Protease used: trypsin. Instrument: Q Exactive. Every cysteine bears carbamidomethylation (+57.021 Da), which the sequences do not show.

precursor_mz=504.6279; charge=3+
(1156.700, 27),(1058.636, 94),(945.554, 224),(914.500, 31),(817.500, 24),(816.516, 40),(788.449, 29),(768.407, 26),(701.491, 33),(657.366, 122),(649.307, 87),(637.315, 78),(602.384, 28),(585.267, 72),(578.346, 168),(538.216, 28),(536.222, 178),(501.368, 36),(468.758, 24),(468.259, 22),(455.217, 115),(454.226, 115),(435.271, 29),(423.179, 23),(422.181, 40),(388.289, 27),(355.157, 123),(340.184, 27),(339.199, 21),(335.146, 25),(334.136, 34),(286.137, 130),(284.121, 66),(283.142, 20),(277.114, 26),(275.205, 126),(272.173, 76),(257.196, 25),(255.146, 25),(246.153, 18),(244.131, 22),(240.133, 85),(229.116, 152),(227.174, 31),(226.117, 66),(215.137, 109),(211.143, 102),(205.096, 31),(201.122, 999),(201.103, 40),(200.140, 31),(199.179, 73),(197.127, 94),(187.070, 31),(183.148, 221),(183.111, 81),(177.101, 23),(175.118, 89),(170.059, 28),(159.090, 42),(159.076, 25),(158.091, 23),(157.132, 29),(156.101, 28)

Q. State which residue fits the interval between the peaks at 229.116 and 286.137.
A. The separation is 57.021, consistent with glycine (G) at residue mass 57.021.

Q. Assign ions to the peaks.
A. 201.122: a2 | 945.554: y8 | 183.148: internal PL-CO | 578.346: y10++ | 229.116: b2 | 286.137: b3 | 275.205: y2 | 454.226: b5 | 211.143: internal PL | 1058.636: y9 | 199.179: internal IL-CO | 226.117: internal GAP | 816.516: y7 | 501.368: y4 | 701.491: y6 | 227.174: internal IL | 388.289: y3 | 340.184: internal PLE | 257.196: y2-H2O | 339.199: internal LGAP

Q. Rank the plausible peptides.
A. DLGAPLEDSILIKK (0.99)